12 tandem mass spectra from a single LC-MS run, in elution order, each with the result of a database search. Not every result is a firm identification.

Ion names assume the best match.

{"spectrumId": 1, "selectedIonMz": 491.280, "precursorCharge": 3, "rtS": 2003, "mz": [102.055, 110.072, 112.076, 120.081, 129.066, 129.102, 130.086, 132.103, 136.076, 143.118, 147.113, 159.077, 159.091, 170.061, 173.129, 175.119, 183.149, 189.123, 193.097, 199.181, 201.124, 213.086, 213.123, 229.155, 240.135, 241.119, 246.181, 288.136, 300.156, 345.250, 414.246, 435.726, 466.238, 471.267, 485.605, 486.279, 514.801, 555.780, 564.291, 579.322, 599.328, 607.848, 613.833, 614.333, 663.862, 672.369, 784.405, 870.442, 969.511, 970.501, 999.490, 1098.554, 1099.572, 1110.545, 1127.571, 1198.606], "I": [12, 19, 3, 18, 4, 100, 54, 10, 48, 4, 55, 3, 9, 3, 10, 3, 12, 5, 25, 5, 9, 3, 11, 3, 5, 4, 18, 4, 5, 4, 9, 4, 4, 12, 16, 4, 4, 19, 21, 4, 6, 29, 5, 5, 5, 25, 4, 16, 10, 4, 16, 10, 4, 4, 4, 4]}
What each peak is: [(147.11, "y1"), (246.18, "y2"), (345.25, "y3"), (173.13, "y3++"), (514.80, "y9++"), (607.85, "y10++"), (672.37, "y11++"), (1127.57, "b9"), (564.29, "b9++"), (613.83, "b10++"), (129.10, "y1-H2O"), (130.09, "y1-NH3"), (229.16, "y2-NH3"), (599.33, "y10-NH3++"), (663.86, "y11-NH3++"), (240.14, "b2-H2O"), (241.12, "b2-NH3"), (1110.55, "b9-NH3"), (555.78, "b9-NH3++"), (485.61, "p-NH3+++"), (102.06, "E immonium"), (159.09, "W immonium"), (614.33, "b10++ 13C")]
Candidates:
- KEWGDRLIEVVK (prob. 99%)

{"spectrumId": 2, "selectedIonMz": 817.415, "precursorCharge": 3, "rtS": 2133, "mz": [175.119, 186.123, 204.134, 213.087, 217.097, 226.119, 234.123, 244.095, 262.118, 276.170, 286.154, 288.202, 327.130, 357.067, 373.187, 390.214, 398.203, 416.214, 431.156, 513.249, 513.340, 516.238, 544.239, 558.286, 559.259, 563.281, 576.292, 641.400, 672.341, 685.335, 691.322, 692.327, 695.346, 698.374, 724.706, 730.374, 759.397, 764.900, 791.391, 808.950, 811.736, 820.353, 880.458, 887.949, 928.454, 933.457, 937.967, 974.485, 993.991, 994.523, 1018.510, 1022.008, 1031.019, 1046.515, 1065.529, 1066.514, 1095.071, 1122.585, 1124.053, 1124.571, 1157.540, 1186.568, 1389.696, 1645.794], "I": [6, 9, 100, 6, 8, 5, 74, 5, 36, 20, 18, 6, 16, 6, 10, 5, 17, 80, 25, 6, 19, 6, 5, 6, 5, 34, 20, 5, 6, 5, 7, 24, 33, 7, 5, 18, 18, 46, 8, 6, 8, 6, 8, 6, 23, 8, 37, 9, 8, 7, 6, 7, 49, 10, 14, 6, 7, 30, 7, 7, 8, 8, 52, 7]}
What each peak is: [(204.13, "y2"), (416.21, "y4"), (563.28, "y5"), (692.33, "y6"), (791.39, "y7"), (928.45, "y8"), (1065.53, "y9"), (1389.70, "y12"), (695.35, "y12++"), (759.40, "y13++"), (880.46, "y15++"), (937.97, "y16++"), (1031.02, "y17++"), (1095.07, "y18++"), (730.37, "y18+++"), (262.12, "b2"), (390.21, "b3"), (576.29, "b4"), (691.32, "b5"), (820.35, "b6"), (933.46, "b7"), (1124.05, "b18++"), (186.12, "y2-H2O"), (398.20, "y4-H2O"), (1022.01, "y17-H2O++"), (373.19, "b3-NH3"), (558.29, "b4-H2O"), (559.26, "b4-NH3"), (234.12, "a2"), (811.74, "p-NH3+++"), (213.09, "int. PD"), (226.12, "int. PQ"), (276.17, "int. FK"), (431.16, "int. WDE"), (513.25, "int. HVEF"), (544.24, "int. WDEI"), (698.37, "int. PQVHHV")]
Candidates:
- NFKWDEIKPQVHHVEFPDGK (prob. 99%)

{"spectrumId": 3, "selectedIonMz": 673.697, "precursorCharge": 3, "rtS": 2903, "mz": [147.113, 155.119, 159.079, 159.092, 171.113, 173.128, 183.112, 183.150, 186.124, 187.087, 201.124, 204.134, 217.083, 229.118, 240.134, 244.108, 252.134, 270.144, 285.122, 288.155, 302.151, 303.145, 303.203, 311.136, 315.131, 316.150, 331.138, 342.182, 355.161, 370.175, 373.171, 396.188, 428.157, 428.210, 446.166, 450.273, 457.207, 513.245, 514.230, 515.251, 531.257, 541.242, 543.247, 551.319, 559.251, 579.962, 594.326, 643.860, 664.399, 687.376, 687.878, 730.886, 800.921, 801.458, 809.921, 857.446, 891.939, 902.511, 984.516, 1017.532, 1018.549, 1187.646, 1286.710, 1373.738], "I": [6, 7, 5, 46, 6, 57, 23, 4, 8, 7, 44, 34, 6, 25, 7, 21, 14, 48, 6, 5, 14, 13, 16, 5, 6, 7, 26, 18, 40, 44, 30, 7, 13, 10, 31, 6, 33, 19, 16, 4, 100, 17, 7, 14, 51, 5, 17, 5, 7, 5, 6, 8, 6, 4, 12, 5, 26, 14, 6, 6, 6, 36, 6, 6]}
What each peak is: [(147.11, "y1"), (204.13, "y2"), (303.20, "y3"), (450.27, "y4"), (551.32, "y5"), (664.40, "y6"), (801.46, "y7"), (902.51, "y8"), (1017.53, "y9"), (1187.65, "y11"), (594.33, "y11++"), (1286.71, "y12"), (643.86, "y12++"), (1373.74, "y13"), (687.38, "y13++"), (730.89, "y14++"), (809.92, "y16++"), (201.12, "b2"), (288.16, "b3"), (186.12, "y2-H2O"), (800.92, "y16-H2O++"), (183.11, "b2-H2O"), (270.14, "b3-H2O"), (173.13, "a2"), (687.88, "y13++ 13C")]
Candidates:
- LSSLGTSSVGLDTHLTFVGK (prob. 99%)

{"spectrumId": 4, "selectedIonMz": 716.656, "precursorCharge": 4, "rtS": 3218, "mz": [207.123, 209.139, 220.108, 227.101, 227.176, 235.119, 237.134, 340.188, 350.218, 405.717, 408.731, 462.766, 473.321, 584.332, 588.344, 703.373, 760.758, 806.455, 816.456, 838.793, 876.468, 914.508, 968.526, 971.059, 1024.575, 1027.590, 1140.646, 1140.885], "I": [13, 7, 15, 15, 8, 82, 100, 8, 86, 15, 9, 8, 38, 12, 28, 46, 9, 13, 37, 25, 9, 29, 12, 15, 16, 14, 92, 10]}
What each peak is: [(473.32, "y4"), (588.34, "y5"), (703.37, "y6"), (816.46, "y7"), (408.73, "y7++"), (914.51, "y17++"), (971.06, "y18++"), (1027.59, "y19++"), (1140.65, "y21++"), (760.76, "y21+++"), (806.46, "y22+++"), (838.79, "y23+++"), (237.13, "b2"), (350.22, "b3"), (584.33, "b5"), (405.72, "b7++"), (1024.58, "b19++"), (209.14, "a2"), (207.12, "int. PH-CO"), (227.10, "int. PE"), (227.18, "int. IL"), (235.12, "int. PH"), (340.19, "int. PEI")]
Candidates:
- VHLPHPEILTAMRPGATLLLDDGKLR (prob. 90%)

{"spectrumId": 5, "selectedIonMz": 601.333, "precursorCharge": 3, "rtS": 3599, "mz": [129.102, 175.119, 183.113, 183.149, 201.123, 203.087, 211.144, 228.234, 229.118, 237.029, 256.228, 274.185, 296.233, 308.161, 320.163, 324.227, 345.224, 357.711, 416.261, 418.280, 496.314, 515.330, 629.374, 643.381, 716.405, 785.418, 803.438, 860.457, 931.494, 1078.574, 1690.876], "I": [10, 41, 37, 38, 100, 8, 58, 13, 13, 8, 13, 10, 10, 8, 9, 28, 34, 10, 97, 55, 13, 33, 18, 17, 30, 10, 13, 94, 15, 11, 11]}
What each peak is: [(175.12, "y1"), (274.19, "y2"), (345.22, "y3"), (416.26, "y4"), (515.33, "y5"), (629.37, "y6"), (716.41, "y7"), (803.44, "y8"), (860.46, "y9"), (931.49, "y10"), (229.12, "b2"), (308.16, "b3-H2O"), (201.12, "a2"), (183.15, "int. PL-CO"), (211.14, "int. PL"), (324.23, "int. PLI"), (496.31, "int. PLITA"), (643.38, "int. PLITAF")]
Candidates:
- EVPLITAFAGSSNVAAVR (prob. 99%)

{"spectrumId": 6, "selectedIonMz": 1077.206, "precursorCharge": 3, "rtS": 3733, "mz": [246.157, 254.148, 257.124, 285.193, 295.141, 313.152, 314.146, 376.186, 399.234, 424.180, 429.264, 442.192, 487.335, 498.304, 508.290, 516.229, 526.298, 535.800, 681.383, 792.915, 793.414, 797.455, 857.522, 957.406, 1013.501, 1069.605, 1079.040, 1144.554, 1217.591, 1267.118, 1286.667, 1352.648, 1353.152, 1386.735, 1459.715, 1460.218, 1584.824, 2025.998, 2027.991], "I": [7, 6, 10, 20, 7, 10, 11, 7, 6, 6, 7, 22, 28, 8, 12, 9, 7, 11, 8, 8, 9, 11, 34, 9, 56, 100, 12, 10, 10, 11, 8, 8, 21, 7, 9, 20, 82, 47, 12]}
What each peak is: [(246.16, "y2"), (487.34, "y4"), (857.52, "y8"), (429.26, "y8++"), (1069.61, "y10"), (1386.74, "y13"), (1584.82, "y15"), (792.92, "y15++"), (2026.00, "y19"), (1013.50, "y19++"), (1079.04, "y20++"), (1352.65, "y25++"), (526.30, "b7"), (797.46, "b10"), (508.29, "b7-H2O"), (2027.99, "b21-H2O"), (498.30, "a7"), (295.14, "int. PNT-H2O"), (313.15, "int. PNT"), (376.19, "int. VFE"), (442.19, "int. PNTE"), (516.23, "int. PTTTD"), (793.41, "y15++ 13C"), (1353.15, "y25++ 13C")]
Candidates:
- GAALGGVTAVFEMPNTEPTTTDPDALADKLAR (prob. 90%)

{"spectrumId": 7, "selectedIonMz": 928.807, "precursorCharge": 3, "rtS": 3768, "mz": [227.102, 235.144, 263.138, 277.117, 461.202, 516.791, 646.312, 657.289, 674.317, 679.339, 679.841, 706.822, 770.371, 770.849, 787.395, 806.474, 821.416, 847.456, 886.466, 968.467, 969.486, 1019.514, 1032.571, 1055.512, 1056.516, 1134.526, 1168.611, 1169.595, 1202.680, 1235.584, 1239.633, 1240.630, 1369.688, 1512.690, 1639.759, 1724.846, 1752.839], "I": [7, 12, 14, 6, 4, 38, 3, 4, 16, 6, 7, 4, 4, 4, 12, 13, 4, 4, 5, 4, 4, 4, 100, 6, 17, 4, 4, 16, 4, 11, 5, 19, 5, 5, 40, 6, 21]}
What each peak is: [(806.47, "y7"), (1032.57, "y9"), (516.79, "y9++"), (1202.68, "y11"), (969.49, "y18++"), (263.14, "b2"), (847.46, "b7"), (1019.51, "b9"), (1134.53, "b10"), (1235.58, "b11"), (1639.76, "b15"), (1752.84, "b16"), (461.20, "b4-H2O"), (886.47, "b8-H2O"), (235.14, "a2"), (1724.85, "a16"), (227.10, "int. PE"), (277.12, "int. FE"), (674.32, "int. PESFNV")]
Candidates:
- VYESIVRGDDTFEAGIPESFNVLVK (prob. 90%)

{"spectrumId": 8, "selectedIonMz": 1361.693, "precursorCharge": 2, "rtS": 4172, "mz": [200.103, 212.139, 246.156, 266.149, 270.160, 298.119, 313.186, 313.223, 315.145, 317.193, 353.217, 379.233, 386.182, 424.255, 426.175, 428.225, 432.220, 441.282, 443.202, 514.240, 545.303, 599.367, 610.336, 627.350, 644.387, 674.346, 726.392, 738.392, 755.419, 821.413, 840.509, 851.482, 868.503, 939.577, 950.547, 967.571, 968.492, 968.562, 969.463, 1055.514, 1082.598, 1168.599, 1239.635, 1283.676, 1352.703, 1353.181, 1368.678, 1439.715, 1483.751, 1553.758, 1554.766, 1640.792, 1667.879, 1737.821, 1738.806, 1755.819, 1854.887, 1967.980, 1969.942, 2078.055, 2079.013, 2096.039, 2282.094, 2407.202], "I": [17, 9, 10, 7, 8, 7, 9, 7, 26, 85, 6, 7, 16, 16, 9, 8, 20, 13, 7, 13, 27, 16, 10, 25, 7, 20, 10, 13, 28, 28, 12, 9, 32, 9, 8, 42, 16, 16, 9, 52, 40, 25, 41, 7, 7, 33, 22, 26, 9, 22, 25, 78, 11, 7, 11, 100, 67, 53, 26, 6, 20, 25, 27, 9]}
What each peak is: [(246.16, "y2"), (317.19, "y3"), (432.22, "y4"), (545.30, "y5"), (674.35, "y6"), (821.41, "y7"), (1055.51, "y9"), (1168.60, "y10"), (1239.64, "y11"), (1368.68, "y12"), (1439.72, "y13"), (1553.76, "y14"), (1640.79, "y15"), (1755.82, "y16"), (1854.89, "y17"), (1967.98, "y18"), (2096.04, "y19"), (2282.09, "y20"), (313.22, "b3"), (441.28, "b4"), (755.42, "b6"), (868.50, "b7"), (967.57, "b8"), (1082.60, "b9"), (1283.68, "b11"), (1483.75, "b13"), (1667.88, "b15"), (2079.01, "y19-NH3"), (424.26, "b4-NH3"), (610.34, "b5-NH3"), (738.39, "b6-NH3"), (851.48, "b7-NH3"), (950.55, "b8-NH3"), (840.51, "a7"), (939.58, "a8"), (1353.18, "p-NH3++"), (200.10, "int. AQ"), (313.19, "int. IAQ"), (315.15, "int. QW"), (386.18, "int. AQW"), (443.20, "int. QWQ"), (514.24, "int. AQWQ"), (1554.77, "y14 13C")]
Candidates:
- KIAQWQLVDSNAEALSFFELDAAR (prob. 99%)

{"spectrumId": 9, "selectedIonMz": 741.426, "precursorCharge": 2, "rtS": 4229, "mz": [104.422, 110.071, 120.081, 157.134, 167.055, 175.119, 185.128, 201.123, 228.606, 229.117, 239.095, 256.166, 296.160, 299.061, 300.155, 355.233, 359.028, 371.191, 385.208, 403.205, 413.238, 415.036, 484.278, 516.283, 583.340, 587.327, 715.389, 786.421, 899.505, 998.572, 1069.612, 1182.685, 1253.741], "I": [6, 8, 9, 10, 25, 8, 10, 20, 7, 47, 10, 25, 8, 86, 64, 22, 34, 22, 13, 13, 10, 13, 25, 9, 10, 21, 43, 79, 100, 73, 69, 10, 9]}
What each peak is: [(175.12, "y1"), (403.21, "y4"), (516.28, "y5"), (587.33, "y6"), (715.39, "y7"), (786.42, "y8"), (899.51, "y9"), (998.57, "y10"), (1069.61, "y11"), (1182.69, "y12"), (1253.74, "y13"), (229.12, "b2"), (300.16, "b3"), (413.24, "b4"), (484.28, "b5"), (583.34, "b6"), (201.12, "a2"), (157.13, "int. AL-CO"), (185.13, "int. AL"), (256.17, "int. ALA"), (355.23, "int. ALAV"), (385.21, "int. EALA")]
Candidates:
- VEALAVLAQALNGGR (prob. 99%)

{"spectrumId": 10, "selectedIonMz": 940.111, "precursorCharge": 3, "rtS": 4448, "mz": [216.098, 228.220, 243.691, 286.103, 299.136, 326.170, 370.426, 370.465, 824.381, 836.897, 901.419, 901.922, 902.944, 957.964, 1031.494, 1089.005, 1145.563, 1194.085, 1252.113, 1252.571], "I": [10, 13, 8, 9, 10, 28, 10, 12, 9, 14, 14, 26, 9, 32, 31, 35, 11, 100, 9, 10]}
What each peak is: [(836.90, "y13++"), (901.42, "y14++"), (957.96, "y15++"), (1031.49, "y16++"), (1089.01, "y17++"), (1145.56, "y18++"), (1194.09, "y19++"), (216.10, "b3"), (299.14, "b4-H2O"), (326.17, "int. DPL"), (901.92, "y14++ 13C")]
Candidates:
- GASTDPLDFIEC(+57.02)IPFSETRNYVMR (prob. 90%)

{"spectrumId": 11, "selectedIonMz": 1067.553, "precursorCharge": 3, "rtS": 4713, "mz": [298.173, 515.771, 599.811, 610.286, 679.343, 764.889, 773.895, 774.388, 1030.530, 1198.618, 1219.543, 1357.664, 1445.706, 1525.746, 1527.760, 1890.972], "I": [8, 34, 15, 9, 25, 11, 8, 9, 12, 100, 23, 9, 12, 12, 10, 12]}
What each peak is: [(1030.53, "y8"), (515.77, "y8++"), (1198.62, "y10"), (599.81, "y10++"), (1219.54, "b11"), (610.29, "b11++"), (1445.71, "b13"), (773.90, "b14++"), (764.89, "b14-H2O++")]
Candidates:
- LDADFDRTVADIITLTEIPAPPFKEEQR (prob. 60%)

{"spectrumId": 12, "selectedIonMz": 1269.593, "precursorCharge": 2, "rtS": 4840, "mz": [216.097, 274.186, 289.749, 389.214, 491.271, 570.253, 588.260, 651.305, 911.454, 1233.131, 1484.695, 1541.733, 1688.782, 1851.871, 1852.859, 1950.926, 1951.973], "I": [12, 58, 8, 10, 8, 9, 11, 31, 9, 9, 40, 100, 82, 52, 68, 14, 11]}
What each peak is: [(274.19, "y2"), (389.21, "y3"), (651.31, "y5"), (911.45, "y7"), (1484.70, "y12"), (1541.73, "y13"), (1688.78, "y14"), (1851.87, "y15"), (1950.93, "y16"), (216.10, "b3"), (588.26, "b7"), (570.25, "b7-H2O"), (1852.86, "y15 13C")]
Candidates:
- SAGVGDTVYFGPEAEFFIFDDVR (prob. 90%)

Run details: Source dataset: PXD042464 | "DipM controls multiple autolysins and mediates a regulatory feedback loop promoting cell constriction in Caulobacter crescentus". Sample organism: Caulobacter vibrioides. Sample conditions: strain: NA1000 derivative; material: cells; extract: anti-FLAG co-immunoprecipitation after formaldehyde crosslinking. Digestion: trypsin. MS2 spectra: HCD, acquired on Q Exactive Plus.